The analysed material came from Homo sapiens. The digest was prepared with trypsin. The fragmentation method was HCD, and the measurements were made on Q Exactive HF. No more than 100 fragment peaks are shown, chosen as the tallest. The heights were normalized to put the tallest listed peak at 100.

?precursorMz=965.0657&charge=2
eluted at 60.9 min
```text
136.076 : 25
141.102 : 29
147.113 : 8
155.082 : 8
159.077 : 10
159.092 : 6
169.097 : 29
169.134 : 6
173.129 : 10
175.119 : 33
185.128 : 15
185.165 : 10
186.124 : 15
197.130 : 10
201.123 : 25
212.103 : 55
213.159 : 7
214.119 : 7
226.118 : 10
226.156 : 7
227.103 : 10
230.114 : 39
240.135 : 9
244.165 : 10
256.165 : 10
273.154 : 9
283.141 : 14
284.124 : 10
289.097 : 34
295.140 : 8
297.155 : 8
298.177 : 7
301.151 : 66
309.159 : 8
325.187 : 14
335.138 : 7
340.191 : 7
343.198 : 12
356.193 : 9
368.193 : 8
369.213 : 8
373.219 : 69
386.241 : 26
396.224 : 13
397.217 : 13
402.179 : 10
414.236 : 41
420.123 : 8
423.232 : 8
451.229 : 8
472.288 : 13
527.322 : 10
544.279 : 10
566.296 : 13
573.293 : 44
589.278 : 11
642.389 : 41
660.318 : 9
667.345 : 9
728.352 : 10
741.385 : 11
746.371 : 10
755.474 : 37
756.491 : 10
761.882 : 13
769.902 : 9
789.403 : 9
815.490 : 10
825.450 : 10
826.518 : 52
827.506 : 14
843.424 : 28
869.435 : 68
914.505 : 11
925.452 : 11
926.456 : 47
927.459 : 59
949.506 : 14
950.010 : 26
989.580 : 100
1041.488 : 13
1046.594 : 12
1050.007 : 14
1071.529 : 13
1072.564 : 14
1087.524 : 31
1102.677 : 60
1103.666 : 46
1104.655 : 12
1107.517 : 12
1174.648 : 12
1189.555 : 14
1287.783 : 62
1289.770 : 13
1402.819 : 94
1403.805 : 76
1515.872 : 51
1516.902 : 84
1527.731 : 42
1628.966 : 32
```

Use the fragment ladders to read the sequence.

With a charge of 2+, the precursor at m/z 965.0657 amounts to 1928.117 Da as a neutral molecule.

y series, reading in from the C-terminus, initial value water plus a proton (19.018):
y1 175.119: +156.101 = R
y3 373.219: +198.100 = maybe P + T; order not shown
y4 472.288: +99.069 = V
y6 642.389: +170.101 = maybe A + V, or G + L/I; order not shown
y7 755.474: +113.085 = L/I
y8 826.518: +71.044 = A
y9 989.580: +163.062 = Y
y10 1102.677: +113.097 = L/I
y11 1287.783: +185.106 = K(+57.02)
y12 1402.819: +115.036 = D
From the final y ion to the full peptide (MH+): 526.31 = a gap (residues unknown)

With a proton (1.007) as the starting point, the b ladder from the N-terminus reads:
b2 159.077: +158.070 = maybe A + S, or G + T; order not shown
b3 230.114: +71.037 = A
b4 301.151: +71.037 = A
b5 414.236: +113.085 = L/I
b6 527.322: +113.086 = L/I
b? 1174.648: +647.326 = a gap (residues unknown)

Sequence with mass gaps: [gap 158.070]AALLDK(cam)LYAL[gap 170.101]V[gap 198.100]R. L is written for L/I.

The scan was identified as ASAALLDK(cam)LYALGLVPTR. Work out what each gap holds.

158.070 = AS (calculated 158.069)
170.101 = GL (calculated 170.106)
198.100 = PT (calculated 198.100)
The peptide's calculated mass is 1928.109 Da.

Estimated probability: 0.90
Peak labels: 989.580 [y9] | 1402.819 [y12] | 373.219 [y3] | 301.151 [b4] | 1287.783 [y11] | 1102.677 [y10] | 212.103 [b3-H2O] | 826.518 [y8] | 1515.872 [y13] | 414.236 [b5] | 642.389 [y6] | 230.114 [b3] | 755.474 [y7] | 175.119 [y1] | 1628.966 [y14] | 386.241 [a5] | 136.076 [imm(Y)] | 185.128 [internal AL] | 283.141 [b4-H2O] | 472.288 [y4] | 396.224 [b5-H2O] | 1174.648 [b11] | 343.198 [internal SAAL] | 197.130 [internal VP] | 527.322 [b6] | 159.077 [b2] | 256.165 [internal AAL] | 185.165 [internal LV-CO] | 356.193 [y3-NH3] | 273.154 [a4] | 213.159 [internal LV] | 298.177 [internal VPT] | 169.134 [internal VP-CO]